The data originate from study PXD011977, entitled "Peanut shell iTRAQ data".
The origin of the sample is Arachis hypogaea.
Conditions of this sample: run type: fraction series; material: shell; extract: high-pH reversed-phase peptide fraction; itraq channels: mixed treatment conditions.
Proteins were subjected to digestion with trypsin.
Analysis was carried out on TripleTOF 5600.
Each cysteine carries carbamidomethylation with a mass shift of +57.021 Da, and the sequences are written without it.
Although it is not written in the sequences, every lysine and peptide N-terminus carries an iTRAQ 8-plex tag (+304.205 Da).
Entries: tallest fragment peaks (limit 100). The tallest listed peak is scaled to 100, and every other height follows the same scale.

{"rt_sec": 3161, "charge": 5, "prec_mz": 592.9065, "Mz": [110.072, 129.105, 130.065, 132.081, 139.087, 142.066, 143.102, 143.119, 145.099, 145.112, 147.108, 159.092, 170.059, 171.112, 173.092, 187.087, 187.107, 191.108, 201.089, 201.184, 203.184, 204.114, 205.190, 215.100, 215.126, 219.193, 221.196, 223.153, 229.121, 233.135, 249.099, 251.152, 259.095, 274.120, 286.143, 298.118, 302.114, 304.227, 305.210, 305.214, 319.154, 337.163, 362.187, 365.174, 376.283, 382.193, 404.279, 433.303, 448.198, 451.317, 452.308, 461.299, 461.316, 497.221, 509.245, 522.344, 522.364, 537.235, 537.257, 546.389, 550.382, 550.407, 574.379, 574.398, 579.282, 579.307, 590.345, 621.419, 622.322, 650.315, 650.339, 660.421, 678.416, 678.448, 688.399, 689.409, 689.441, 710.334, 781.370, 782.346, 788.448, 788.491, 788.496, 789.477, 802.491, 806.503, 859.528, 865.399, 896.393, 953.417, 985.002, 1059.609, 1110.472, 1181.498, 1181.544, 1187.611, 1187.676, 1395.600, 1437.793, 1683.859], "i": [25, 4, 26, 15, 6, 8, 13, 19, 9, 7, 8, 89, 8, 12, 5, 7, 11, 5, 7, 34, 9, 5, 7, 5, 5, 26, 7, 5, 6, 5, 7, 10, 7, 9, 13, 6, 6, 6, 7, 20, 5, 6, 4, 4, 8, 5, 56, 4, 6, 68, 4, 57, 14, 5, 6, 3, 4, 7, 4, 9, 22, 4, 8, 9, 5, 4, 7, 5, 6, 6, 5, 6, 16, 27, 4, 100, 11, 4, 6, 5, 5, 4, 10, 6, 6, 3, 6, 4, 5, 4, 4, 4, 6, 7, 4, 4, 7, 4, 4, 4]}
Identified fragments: 451.317: y1; 550.382: y2; 621.419: y3; 678.448: y4; 806.503: y5; 404.279: b1; 461.299: b2; 574.379: b3; 689.409: b4; 788.491: b5; 859.528: b6; 1059.609: b8; 1187.676: b9; 1437.793: b11; 1683.859: b13; 985.002: b16^2; 789.477: y5-NH3; 376.283: a1; 433.303: a2; 546.389: a3; 143.119: GL-CO internal; 171.112: GL internal; 187.107: DV-CO internal; 215.100: DV internal; 274.120: DW-CO internal; 302.114: DW internal; 337.163: AQH internal; 110.072: immonium H; 159.092: immonium W; 305.210: cleaved tag
Proposed peptide: VGLDVAEAQHLMDGLDWQGAVK, 99%
Mods: only the fixed ones | Precursor mass error: -24.5 ppm | Matched intensity: 53% | Backbone bonds with an ion: 16 of 21 | Protein match: Dienelactone hydrolase domain-containing protein (Ahy_B03g067178, A0A445A5Z7) | Residues: 103-124 | Protein's organism: Arachis hypogaea | Order taken from the database: E7-A8, H10-L11, M12-D13, G14-D16